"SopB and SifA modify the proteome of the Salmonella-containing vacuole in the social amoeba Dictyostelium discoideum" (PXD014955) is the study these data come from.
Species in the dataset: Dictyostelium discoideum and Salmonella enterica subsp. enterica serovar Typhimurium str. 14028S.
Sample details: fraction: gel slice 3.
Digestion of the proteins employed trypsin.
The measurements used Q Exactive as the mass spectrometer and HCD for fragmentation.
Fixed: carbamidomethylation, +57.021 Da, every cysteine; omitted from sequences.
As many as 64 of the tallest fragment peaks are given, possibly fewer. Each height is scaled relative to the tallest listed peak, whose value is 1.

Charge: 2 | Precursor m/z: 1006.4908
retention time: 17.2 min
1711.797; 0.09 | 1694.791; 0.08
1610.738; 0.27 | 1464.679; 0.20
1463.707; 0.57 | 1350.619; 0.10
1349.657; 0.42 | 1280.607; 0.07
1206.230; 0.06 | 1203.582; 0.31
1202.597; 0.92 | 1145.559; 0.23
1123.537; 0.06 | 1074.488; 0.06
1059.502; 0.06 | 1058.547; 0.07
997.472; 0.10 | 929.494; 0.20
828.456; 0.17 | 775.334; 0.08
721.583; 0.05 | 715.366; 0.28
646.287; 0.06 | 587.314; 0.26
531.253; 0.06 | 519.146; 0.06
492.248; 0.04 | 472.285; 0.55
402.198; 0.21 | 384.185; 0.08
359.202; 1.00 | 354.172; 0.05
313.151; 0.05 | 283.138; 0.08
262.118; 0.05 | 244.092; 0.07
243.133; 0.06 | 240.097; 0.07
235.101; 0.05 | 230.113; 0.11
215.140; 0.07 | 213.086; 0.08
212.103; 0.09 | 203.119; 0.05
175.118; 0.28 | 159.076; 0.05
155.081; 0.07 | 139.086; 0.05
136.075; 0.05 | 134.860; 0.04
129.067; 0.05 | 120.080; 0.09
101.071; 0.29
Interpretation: ATQTFNFGSETLQDLPSR 99%
PTMs: none
Share of listed intensity explained: 76%
Protein match: Protein pianissimo A (piaA, O77203)
Protein's organism: Dictyostelium discoideum
Observed mass: 2010.967 Da
Residues whose order the peaks leave open: A1-Q3, P16-S17
Annotation: {"y3+": 359.202, "y11+": 1202.597, "y13+": 1463.707, "y4+": 472.285, "y12+": 1349.657, "imm Q": 101.071, "y6+": 715.366, "y1+": 175.118, "y5+": 587.314, "y10+": 1145.559, "b4+": 402.198, "y8+": 929.494, "y7+": 828.456, "TQ internal": 230.113, "p-H2O++": 997.472, "TQ-H2O internal": 212.103, "y15+": 1711.797, "imm F": 120.080, "y15-NH3+": 1694.791, "b3-H2O+": 283.138, "b4-H2O+": 384.185, "y9+": 1058.547, "QD internal": 244.092, "b2-H2O+": 155.081, "TL internal": 215.140, "b5-H2O+": 531.253, "b6-NH3+": 646.287, "FN internal": 262.118}